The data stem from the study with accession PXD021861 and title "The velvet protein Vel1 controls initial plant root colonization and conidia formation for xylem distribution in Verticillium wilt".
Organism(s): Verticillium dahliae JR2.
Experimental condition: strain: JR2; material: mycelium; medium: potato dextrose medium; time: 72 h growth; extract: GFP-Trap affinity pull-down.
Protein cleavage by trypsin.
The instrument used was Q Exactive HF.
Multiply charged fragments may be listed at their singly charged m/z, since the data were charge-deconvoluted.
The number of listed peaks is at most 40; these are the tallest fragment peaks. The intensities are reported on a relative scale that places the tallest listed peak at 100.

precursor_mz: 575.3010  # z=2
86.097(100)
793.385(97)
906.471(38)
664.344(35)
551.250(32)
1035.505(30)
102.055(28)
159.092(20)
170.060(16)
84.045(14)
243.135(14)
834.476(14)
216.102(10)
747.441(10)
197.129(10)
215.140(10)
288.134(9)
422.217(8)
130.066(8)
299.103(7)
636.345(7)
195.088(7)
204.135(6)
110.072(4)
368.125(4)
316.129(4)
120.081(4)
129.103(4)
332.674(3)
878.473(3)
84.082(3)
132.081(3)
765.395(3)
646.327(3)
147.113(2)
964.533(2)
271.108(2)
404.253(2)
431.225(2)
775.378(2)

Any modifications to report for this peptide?
Negative.

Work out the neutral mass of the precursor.
1148.587 Da = 2 × (m/z − 1.00728).

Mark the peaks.
147.11 y_1
204.14 y_2
404.25 y_4
747.44 y_7
834.48 y_8
316.13 b_2
129.10 y_1-H2O
288.13 a_2
84.05 imm. E-H2O
84.08 imm. K-NH3
86.10 imm. L/I
102.06 imm. E
120.08 imm. F
159.09 imm. W

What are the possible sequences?
WESPVFSIGK - 0.99